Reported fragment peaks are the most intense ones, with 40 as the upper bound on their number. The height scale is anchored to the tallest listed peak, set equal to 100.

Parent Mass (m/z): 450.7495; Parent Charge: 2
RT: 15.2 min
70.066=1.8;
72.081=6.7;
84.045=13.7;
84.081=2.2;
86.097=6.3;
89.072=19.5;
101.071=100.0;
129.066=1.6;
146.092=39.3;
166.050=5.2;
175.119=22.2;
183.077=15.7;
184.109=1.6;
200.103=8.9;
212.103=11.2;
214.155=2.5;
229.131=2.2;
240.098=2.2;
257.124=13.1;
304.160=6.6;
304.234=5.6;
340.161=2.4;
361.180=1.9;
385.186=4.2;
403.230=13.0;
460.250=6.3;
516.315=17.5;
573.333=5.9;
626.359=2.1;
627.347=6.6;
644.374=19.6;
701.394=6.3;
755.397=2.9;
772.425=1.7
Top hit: (cam)-AQQIVER
Confidence: probable
Modified residues: carbamidomethylation on the N-terminus
Bond coverage: 6 of 6
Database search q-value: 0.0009
Interpreted peaks:
ion	m/z
immonium V	72.081
immonium E-H2O	84.045
immonium L/I	86.097
a(1)	101.071
b(1)	129.066
y(1)	175.119
a(2)	229.131
b(2)-NH3	240.098
b(2)	257.124
y(2)	304.160
b(3)	385.186
y(3)	403.230
y(4)	516.315
y(5)-H2O	626.359
y(5)-NH3	627.347
y(5)	644.374
y(6)-NH3	755.397
y(6)	772.425

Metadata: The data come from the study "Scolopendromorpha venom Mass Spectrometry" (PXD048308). Protein digestion was performed with trypsin. Instrument used: Q Exactive HF.